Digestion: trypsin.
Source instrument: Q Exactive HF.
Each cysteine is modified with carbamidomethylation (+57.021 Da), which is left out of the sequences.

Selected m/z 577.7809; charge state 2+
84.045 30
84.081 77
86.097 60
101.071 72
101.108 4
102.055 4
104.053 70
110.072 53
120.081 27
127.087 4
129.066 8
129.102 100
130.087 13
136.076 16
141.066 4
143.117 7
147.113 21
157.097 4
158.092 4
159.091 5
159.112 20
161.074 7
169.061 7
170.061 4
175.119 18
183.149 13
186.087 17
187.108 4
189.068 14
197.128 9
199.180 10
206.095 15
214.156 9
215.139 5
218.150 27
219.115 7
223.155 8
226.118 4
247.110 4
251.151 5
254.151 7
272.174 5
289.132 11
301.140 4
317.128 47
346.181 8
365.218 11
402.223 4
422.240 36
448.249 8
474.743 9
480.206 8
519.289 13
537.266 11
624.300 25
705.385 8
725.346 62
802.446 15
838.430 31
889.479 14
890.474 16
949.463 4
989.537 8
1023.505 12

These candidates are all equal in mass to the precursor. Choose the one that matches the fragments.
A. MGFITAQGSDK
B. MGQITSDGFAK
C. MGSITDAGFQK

MGQITSDGFAK, choice B. Matched b and y ions: 3 for A, 11 for B and 4 for C.

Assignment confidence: 99%
Annotation: 84.045 (Imm-Q-NH3) | 84.081 (Imm-K-NH3) | 86.097 (Imm-L/I) | 101.071 (Imm-Q) | 101.108 (Imm-K) | 104.053 (Imm-M) | 120.081 (Imm-F) | 129.102 (y1-H2O) | 130.087 (y1-NH3) | 147.113 (y1) | 158.092 (GQ-CO internal) | 161.074 (a2) | 186.087 (GQ internal) | 189.068 (b2) | 197.128 (IT-H2O internal) | 215.139 (IT internal) | 218.150 (y2) | 219.115 (FA internal) | 289.132 (a3) | 317.128 (b3) | 365.218 (y3) | 422.240 (y4) | 474.743 (y9-H2O^2) | 537.266 (y5) | 624.300 (y6) | 725.346 (y7) | 838.430 (y8) | 949.463 (y9-NH3) | 1023.505 (y10)
Probably mixed in: KWLADKVSPSVASSVR/3 at m/z 577.33, with 175.119 (y1) | 448.249 (y4) | 519.289 (y5) | 705.385 (y7) | 802.446 (y8) | 889.479 (y9)